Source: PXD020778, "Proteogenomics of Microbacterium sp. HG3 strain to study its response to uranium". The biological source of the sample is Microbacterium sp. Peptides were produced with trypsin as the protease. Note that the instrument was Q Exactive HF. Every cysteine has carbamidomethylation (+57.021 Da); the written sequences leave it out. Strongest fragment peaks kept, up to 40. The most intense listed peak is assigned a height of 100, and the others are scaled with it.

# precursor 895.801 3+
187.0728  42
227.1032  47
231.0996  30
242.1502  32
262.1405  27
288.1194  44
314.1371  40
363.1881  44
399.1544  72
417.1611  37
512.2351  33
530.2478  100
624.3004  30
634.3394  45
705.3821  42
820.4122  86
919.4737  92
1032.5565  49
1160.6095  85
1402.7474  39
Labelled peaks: y(2) at 262.14; y(3) at 363.19; y(6) at 634.34; y(7) at 705.38; y(8) at 820.41; y(9) at 919.47; y(10) at 1032.56; y(11) at 1160.61; b(2) at 187.07; b(3) at 288.12; b(4) at 417.16; b(5) at 530.25; b(4)-H2O at 399.15; b(5)-H2O at 512.24; internal-PE at 227.10; internal-TE at 231.10; internal-LQ at 242.15; internal-SPE at 314.14
Ranked matches:
* DATELISPESVAALQQLVDAGTLTDK: 90%
Modified residues: none
Matched intensity: 93%
Bonds covered: 12 of 25
Precursor neutral mass: 2684.381 Da